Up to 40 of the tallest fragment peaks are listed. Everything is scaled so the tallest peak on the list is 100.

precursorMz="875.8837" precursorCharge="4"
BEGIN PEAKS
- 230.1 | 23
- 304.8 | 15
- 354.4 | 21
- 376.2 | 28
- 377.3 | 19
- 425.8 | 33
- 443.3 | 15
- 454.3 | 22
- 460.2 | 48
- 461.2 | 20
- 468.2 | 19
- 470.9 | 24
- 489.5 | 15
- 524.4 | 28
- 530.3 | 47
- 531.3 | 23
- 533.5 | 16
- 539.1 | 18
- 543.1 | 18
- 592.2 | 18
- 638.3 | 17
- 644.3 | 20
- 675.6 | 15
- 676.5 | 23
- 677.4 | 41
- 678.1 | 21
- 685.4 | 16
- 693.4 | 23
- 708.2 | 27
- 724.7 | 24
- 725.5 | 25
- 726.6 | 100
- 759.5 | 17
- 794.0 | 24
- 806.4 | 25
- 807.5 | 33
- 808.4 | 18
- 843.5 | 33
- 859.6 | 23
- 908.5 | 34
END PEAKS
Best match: unidentified
Precursor neutral mass: 3499.506 Da

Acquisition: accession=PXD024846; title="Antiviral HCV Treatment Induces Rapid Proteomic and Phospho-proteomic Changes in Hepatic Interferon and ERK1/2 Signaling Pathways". The sample was taken from Homo sapiens. Experimental condition: material: liver biopsy; clinical group: chronic hepatitis C virus infection; treatment: before and after direct-acting antiviral therapy mixed in TMT plex. Tandem mass spectra were obtained on Orbitrap Fusion. Low-resolution MS/MS; allow 0.5 m/z on fragment masses.